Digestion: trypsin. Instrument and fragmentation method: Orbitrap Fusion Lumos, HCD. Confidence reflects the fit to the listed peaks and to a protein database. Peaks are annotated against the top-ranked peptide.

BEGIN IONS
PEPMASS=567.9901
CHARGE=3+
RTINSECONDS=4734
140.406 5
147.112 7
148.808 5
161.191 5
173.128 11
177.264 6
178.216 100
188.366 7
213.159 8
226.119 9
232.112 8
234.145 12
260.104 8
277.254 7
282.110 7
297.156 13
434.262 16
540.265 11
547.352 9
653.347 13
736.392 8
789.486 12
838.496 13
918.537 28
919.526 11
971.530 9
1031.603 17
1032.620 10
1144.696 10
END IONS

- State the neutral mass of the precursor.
  Evaluating 3 × (m/z − 1.00728) gives 1700.948 Da.

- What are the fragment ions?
  y1 +K: 147.112
y2 +S: 234.145
y4 +SL: 434.262
y5 +L: 547.352
y6 +K[+114.0429]: 789.486
y7 +E: 918.537
y8 +I: 1031.603
y9 +L: 1144.696
b5-18: 540.265
b6-18: 653.347

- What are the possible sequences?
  {"QAVC[+57.0215]VLIEK[+114.0429]LSLSK": "99%"}

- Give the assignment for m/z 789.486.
  That peak, m/z 789.486, is y6: the last 6 residues (KLSLSK), charge 1+.